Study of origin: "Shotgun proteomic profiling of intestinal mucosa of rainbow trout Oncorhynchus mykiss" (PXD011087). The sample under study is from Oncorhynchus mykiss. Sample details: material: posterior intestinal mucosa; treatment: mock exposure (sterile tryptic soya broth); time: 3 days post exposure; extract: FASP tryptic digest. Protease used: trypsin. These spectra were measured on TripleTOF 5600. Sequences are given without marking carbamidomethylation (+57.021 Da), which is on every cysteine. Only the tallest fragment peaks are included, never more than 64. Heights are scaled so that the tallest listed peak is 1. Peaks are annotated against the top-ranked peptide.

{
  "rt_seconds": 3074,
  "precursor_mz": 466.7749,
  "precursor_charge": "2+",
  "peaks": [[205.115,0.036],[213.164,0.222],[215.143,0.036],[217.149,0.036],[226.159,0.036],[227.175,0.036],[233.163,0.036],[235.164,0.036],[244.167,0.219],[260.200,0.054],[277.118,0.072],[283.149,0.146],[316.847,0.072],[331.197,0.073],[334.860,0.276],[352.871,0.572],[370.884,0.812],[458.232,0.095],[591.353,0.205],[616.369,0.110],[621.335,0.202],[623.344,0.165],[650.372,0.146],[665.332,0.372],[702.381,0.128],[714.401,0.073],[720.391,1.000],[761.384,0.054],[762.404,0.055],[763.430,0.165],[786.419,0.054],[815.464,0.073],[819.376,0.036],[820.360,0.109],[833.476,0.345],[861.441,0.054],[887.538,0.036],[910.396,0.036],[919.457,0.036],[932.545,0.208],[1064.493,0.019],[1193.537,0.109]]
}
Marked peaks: 244.167 [y2+ +PK] | 331.197 [y3+ +S] | 591.353 [y5+ +FI] | 720.391 [y6+ +E] | 833.476 [y7+ +L] | 702.381 [y6-H2O+] | 815.464 [y7-H2O+] | 932.545 [parent+]
Call: VLEFISPK (secure)
Modified residues: none; Elemental formula: C45H73N9O12; Calculated mass: 931.5379 Da; Intensity explained: 34%; Bond coverage: 5 of 7; From protein: trypsin (cfi, E7BAR3); Protein's organism: Oncorhynchus mykiss; Order not fixed by the main ion series: F4-I5, P7-K8